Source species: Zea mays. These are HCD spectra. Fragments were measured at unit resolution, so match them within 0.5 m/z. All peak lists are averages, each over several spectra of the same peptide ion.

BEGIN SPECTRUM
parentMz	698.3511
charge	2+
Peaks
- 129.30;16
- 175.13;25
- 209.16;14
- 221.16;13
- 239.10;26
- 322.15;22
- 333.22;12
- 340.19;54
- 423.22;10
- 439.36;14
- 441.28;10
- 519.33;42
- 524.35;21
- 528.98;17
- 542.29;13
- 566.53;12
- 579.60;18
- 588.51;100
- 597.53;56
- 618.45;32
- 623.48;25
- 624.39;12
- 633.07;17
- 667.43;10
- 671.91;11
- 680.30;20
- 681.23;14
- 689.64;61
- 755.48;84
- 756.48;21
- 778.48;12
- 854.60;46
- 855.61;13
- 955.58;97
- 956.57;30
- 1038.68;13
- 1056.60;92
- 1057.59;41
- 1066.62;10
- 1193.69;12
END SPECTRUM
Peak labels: 588.51 y10-18^2, 955.58 y8, 1056.60 y9, 755.48 y6, 689.64 precursor-18^2, 597.53 y10^2, 340.19 b3, 854.60 y7, 519.33 y4, 1057.59 y9 iso1, 618.45 y5, 956.57 y8 iso1, 175.13 y1 or a2, 322.15 b3-18, 756.48 y6 iso1, 524.35 b5-18, 528.98 y9^2, 633.07 y11^2, 439.36 b8^2, 855.61 y7 iso1, 542.29 b5, 1038.68 y9-18, 333.22 y3, 778.48 b7, 1193.69 y10, 423.22 b4-18, 441.28 b4
Match: MAHTTVHVWTGR, 99%
Formula: C61H94N20O16S
Intensity explained: 83%
Residues whose order the peaks leave open: T10-R12